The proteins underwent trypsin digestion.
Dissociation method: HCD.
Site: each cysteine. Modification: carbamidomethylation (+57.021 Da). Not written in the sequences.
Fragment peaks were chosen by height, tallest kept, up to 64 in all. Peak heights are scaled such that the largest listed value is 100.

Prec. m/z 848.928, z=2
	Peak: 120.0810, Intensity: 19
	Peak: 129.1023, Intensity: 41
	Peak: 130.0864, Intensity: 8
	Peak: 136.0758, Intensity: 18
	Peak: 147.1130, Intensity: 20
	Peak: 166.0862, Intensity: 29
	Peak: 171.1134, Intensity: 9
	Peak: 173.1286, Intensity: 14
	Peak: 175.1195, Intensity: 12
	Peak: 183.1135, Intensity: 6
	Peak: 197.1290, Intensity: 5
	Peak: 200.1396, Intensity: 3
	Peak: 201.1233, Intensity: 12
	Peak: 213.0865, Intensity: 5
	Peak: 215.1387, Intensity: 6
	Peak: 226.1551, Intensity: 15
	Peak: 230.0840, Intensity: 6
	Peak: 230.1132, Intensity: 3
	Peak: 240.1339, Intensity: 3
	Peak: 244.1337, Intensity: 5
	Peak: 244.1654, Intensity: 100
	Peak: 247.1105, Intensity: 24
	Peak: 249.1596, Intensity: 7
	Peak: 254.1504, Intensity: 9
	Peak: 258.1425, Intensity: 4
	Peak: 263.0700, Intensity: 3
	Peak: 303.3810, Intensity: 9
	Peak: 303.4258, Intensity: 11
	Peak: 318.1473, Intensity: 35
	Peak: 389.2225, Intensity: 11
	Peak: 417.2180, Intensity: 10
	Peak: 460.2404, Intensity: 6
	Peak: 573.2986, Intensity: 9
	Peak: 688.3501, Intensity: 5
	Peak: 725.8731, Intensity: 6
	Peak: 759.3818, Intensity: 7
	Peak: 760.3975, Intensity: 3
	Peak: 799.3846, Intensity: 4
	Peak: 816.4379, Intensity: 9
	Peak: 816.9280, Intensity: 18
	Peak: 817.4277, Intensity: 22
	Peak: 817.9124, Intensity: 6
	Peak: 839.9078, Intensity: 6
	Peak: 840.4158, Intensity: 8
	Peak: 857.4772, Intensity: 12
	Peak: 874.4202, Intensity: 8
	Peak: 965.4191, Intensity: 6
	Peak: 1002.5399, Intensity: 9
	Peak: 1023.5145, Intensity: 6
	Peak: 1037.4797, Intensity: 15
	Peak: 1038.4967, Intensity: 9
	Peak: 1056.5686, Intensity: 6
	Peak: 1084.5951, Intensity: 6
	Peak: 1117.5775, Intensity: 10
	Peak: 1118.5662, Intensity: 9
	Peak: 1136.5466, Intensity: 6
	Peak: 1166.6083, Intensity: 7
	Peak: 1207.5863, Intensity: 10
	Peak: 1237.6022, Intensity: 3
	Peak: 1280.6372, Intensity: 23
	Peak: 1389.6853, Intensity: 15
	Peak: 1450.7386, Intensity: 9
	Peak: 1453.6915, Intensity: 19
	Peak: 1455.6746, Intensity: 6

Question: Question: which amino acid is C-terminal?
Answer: The residue is lysine (K).

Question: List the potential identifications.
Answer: VM(ox)AVYN(deam)SVKDITDPK, 99%

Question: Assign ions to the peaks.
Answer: y1 147.1130 | y2 244.1654 | y4 460.2404 | y6 688.3501 | y7 816.4379 | y9 1002.5399 | y10 1117.5775 | y11 1280.6372 | y13 1450.7386 | y13^2+ 725.8731 | y14^2+ 799.3846 | b2 247.1105 | b3 318.1473 | b4 417.2180 | b11 1237.6022 | b13 1453.6915 | y1-H2O 129.1023 | y1-NH3 130.0864 | y2-H2O 226.1551 | b2-CH4SO 183.1135 | b3-CH4SO 254.1504 | b13-CH4SO 1389.6853 | a4 389.2225 | precursor-CH4SO^2+ 816.9280 | precursor-H2O^2+ 839.9078 | precursor-NH3^2+ 840.4158 | AV internal 171.1134 | IT-H2O internal 197.1290 | DP internal 213.0865 | IT internal 215.1387 | immonium Y 136.0758 | precursor-CH4SO^2+ M+1 817.4277